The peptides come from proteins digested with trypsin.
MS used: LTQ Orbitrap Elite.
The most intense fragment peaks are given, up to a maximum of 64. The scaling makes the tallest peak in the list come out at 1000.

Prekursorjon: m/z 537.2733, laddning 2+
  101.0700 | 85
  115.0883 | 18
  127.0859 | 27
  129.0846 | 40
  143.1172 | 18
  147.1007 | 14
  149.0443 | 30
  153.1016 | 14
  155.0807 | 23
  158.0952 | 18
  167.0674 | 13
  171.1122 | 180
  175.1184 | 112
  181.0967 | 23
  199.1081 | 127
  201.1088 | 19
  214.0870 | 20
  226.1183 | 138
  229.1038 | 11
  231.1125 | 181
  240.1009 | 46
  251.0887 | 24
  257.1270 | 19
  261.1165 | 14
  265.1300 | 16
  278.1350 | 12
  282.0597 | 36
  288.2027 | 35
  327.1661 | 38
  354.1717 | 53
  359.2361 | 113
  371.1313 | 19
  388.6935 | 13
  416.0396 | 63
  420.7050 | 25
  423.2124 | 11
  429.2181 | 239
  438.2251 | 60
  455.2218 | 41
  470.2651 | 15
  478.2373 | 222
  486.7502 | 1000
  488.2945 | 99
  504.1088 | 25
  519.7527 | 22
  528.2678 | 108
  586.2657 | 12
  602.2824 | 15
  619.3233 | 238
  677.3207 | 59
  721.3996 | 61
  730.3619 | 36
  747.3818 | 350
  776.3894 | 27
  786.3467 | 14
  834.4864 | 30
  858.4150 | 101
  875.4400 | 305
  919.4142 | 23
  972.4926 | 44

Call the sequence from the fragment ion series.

The 2+ precursor ion, m/z 537.2733, has neutral mass 1072.532 Da.

We read the y series from the C-terminus, starting from water plus a proton (19.018):
y1 175.1184: +156.1006 = R
y2 288.2027: +113.0843 = L/I
y3 359.2361: +71.0334 = A
y5 619.3233: +260.0872 = a gap that could be E + M
y6 747.3818: +128.0585 = Q
y7 875.4400: +128.0582 = Q
y8 972.4926: +97.0526 = P
Subtracting the last y ion from MH+: 101.05 = T

In the b series, reading runs from the N-terminus and begins at a proton (1.007):
b2 199.1081: +198.1008 = a gap that could be P + T
b3 327.1661: +128.0580 = Q
b4 455.2218: +128.0557 = Q
b5 586.2657: +131.0439 = M
b7 786.3467: +200.0810 = a gap that could be A + E
From: last b ion; to: whole peptide (MH+ - H2O); difference: 269.18 = a gap that could be L/I + R

The complement of y 359.2361 lies 129.04 from b 586.2657: E

The matching peptide is TPQQMEAIR; 1072.534 Da is its calculated mass. These steps cannot tell L from I.

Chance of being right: 99%
Peak annotations: 101.07 [immonium Q] | 171.11 [a2] | 175.12 [y1] | 181.10 [b2-H2O] | 199.11 [b2] | 226.12 [int PQ] | 288.20 [y2] | 327.17 [b3] | 359.24 [y3] | 429.22 [y7-H2O²⁺] | 438.23 [y7²⁺] | 455.22 [b4] | 478.24 [y8-NH3²⁺] | 486.75 [y8²⁺] | 528.27 [prec-H2O²⁺] | 586.27 [b5] | 619.32 [y5] | 730.36 [y6-NH3] | 747.38 [y6] | 786.35 [b7] | 858.42 [y7-NH3] | 875.44 [y7] | 972.49 [y8]